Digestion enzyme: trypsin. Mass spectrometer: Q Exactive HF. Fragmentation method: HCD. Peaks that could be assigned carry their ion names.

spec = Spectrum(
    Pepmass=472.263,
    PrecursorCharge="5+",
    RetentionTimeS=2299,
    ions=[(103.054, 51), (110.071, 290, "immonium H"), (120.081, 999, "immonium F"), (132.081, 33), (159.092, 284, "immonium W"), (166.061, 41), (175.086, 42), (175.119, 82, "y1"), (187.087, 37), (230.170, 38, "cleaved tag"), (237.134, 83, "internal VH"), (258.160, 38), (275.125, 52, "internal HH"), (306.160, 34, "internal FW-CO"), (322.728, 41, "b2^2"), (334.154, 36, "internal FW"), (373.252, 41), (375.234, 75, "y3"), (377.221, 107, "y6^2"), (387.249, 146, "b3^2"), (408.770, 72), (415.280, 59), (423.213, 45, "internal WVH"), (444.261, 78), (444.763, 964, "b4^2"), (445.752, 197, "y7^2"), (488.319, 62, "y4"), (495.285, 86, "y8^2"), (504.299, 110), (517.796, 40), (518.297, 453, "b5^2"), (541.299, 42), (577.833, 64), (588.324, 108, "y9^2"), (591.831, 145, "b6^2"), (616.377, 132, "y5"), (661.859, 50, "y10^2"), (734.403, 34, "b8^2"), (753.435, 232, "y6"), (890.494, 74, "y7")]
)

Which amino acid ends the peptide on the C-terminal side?
R, that is, arginine.

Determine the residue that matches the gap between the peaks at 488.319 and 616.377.
A gap of 128.058 fits glutamine (Q), residue mass 128.059.

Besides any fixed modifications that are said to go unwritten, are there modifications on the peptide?
Yes, it bears a TMT 6/10/11-plex tag on the N-terminus, a TMT 6/10/11-plex tag on K1 and deamidation on N4.

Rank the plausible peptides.
[TMT6plex]-K[TMT6plex]GEN[Deamidated]FFWVHHQLTVR
Match confidence: near certain, 98%
Other candidates: none in contention

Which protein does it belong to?
Hemocyanin subunit 6 (K4EJG5), residues 251 to 265.